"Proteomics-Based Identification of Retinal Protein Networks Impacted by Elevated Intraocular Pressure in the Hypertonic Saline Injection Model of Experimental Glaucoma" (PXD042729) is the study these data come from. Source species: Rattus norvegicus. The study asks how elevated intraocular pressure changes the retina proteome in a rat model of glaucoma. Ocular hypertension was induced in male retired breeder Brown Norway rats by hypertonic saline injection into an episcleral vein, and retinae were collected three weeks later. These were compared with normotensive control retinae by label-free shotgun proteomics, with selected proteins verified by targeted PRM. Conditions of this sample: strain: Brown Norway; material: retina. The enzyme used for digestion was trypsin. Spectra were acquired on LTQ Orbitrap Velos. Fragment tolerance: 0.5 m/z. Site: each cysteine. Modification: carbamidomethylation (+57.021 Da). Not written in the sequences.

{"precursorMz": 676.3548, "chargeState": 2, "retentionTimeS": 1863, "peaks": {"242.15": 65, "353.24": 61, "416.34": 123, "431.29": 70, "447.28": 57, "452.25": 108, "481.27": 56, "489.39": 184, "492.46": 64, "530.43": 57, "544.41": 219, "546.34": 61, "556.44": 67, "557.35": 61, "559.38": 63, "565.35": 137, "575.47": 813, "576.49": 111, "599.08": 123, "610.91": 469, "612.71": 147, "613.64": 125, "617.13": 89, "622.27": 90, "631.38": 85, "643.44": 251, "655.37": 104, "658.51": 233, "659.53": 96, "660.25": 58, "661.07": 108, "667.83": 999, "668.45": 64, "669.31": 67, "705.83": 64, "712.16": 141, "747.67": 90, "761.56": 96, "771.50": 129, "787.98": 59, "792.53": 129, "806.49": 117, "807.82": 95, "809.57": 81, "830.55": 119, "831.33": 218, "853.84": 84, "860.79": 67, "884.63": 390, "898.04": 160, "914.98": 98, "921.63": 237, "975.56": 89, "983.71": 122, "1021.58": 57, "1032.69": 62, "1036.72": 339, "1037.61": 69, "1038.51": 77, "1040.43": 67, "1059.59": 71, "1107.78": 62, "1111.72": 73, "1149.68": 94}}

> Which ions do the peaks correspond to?
489.39 [y4], 806.49 [y7 +MVS], 921.63 [y8 +D], 1036.72 [y9 +D], 1149.68 [y10 +L], 575.47 [y10++], 610.91 [y11++ +A], 431.29 [b4], 546.34 [b5 +D], 559.38 [y5-NH3], 658.51 [y6-NH3], 1059.59 [b10-H2O], 667.83 [parent-H2O++], 659.53 [y6-NH3 isotope], 1037.61 [y9 isotope]

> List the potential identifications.
MALDDMVSTLKK
Confidence: 99%
Other candidates: n/a

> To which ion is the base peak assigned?
That's parent-H2O++ at m/z 667.83, in other words the whole peptide after loss of water.